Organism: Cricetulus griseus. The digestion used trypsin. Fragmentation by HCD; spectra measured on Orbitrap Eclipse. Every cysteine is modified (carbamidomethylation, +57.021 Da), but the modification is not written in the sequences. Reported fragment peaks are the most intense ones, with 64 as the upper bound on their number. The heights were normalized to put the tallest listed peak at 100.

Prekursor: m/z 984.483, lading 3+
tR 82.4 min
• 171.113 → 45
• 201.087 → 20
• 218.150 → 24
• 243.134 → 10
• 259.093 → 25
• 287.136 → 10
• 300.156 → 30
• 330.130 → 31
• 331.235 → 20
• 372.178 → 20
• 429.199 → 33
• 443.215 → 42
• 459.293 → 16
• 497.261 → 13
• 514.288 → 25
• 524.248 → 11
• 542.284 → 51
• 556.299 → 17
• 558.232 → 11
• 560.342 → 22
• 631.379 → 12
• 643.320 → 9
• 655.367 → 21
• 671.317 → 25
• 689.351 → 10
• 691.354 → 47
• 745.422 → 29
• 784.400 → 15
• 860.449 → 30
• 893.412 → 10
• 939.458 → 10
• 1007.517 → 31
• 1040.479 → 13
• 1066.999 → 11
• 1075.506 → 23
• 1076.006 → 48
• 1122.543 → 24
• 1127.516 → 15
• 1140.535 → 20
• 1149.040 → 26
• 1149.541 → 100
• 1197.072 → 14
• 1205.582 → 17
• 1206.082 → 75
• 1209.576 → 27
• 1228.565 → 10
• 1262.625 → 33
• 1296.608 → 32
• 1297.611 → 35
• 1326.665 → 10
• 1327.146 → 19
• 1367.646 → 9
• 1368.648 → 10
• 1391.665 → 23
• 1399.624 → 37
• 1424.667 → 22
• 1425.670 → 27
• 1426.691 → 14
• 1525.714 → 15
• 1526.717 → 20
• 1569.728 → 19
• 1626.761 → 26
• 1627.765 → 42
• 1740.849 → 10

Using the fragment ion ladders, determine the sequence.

The 3+ precursor at m/z 984.483 corresponds to a neutral mass of 2950.427 Da.

From a start of water plus a proton (19.018), the y ions read from the C-terminal end:
y2 218.150: +199.132 = a gap that fits A + K (order open)
y3 331.235: +113.085 = L/I
y4 459.293: +128.058 = Q
y5 560.342: +101.049 = T
y6 631.379: +71.037 = A
y7 745.422: +114.043 = N
y8 860.449: +115.027 = D
y9 1007.517: +147.068 = F
y10 1122.543: +115.026 = D
y11 1209.576: +87.033 = S
y12 1296.608: +87.032 = S
y13 1367.646: +71.038 = A
y14 1424.667: +57.021 = G
y15 1525.714: +101.047 = T
y16 1626.761: +101.047 = T
Between the last y ion and the whole peptide (MH+): 1324.67 = a gap (residues unknown)

b ladder as read from the N-terminus, with a proton (1.007) as the base:
b2 171.113: +170.106 = a gap that fits A + V, or G + L/I (order open)
b3 300.156: +129.043 = E
b4 429.199: +129.043 = E
b5 542.284: +113.085 = L/I
b6 655.367: +113.083 = L/I

The complement of y 1626.761 lies 670.31 from b 655.367: a gap (residues unknown)

That gives [170.106 Da]EELL[670.31 Da]TTGASSDFDNATQL[199.132 Da]; these steps do not settle the rest. Mass does not tell L from I, so L stands for either.

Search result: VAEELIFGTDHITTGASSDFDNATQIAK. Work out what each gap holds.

VA accounts for the 170.106 gap (calc. 170.106).
FGTDHI accounts for the 670.31 gap (calc. 670.307).
AK accounts for the 199.132 gap (calc. 199.132).
Its calculated mass is 2950.420 Da, and the precursor gives 2950.427.

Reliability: 99%
Peak assignments:
| m/z | ion |
|---|---|
| 171.113 | b2 |
| 201.087 | internal AE |
| 218.150 | y2 |
| 243.134 | internal EL |
| 259.093 | internal EE |
| 287.136 | internal NAT |
| 300.156 | b3 |
| 330.130 | internal AEE |
| 331.235 | y3 |
| 372.178 | internal EEL |
| 429.199 | b4 |
| 443.215 | internal AEEL |
| 459.293 | y4 |
| 514.288 | a5 |
| 542.284 | b5 |
| 560.342 | y5 |
| 631.379 | y6 |
| 655.367 | b6 |
| 745.422 | y7 |
| 860.449 | y8 |
| 1007.517 | y9 |
| 1066.999 | y21-17(2+) |
| 1075.506 | y21(2+) |
| 1076.006 | y21(2+)+i |
| 1122.543 | y10 |
| 1140.535 | y22-17(2+) |
| 1149.040 | y22(2+) |
| 1197.072 | y23-17(2+) |
| 1205.582 | y23(2+) |
| 1209.576 | y11 |
| 1296.608 | y12 |
| 1297.611 | y12+i |
| 1367.646 | y13 |
| 1368.648 | y13+i |
| 1424.667 | y14 |
| 1425.670 | y14+i |
| 1426.691 | y27(2+) |
| 1525.714 | y15 |
| 1526.717 | y15+i |
| 1626.761 | y16 |
| 1627.765 | y16+i |